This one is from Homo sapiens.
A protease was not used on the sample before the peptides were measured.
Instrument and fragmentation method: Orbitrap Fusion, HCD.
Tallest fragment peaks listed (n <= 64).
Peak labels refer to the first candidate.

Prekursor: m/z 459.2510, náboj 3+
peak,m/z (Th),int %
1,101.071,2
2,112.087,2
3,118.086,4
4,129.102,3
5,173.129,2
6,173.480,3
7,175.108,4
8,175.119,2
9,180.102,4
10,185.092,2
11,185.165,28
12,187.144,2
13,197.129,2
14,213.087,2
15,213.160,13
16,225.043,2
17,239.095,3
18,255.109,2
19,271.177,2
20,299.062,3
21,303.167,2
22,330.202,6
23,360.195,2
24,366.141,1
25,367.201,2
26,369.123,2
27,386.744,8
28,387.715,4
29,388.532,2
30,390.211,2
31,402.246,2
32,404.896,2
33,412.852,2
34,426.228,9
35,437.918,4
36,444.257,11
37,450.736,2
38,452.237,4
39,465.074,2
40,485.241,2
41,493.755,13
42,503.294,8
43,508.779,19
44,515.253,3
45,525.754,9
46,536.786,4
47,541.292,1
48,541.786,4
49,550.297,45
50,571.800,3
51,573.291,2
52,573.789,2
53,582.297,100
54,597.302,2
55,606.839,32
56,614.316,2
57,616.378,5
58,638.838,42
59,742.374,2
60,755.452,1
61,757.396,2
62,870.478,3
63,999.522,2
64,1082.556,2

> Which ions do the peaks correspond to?
| m/z | ion |
|---|---|
| 402.246 | y3 +NRL |
| 503.294 | y4 +T |
| 616.378 | y5 +L |
| 386.744 | y6^2+ +R |
| 444.257 | y7^2+ +D |
| 508.779 | y8^2+ +E |
| 582.297 | y9^2+ +M(+15.99) |
| 388.532 | y9^3+ |
| 638.838 | y10^2+ +L |
| 426.228 | y10^3+ |
| 213.160 | b2 +VL |
| 360.195 | b3 +M(+15.99) |
| 271.177 | y2-17 |
| 755.452 | y6-17 |
| 870.478 | y7-17 |
| 999.522 | y8-17 |
| 550.297 | y9-64^2+ |
| 573.291 | y9-18^2+ |
| 573.789 | y9-17^2+ |
| 606.839 | y10-64^2+ |
| 614.316 | b10-17^2+ |
| 185.165 | a2 |
| 437.918 | p-64^3+ |
| 112.087 | immonium R-17 |

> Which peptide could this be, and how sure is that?
VLM(+15.99)EDRLTNRL [0.99]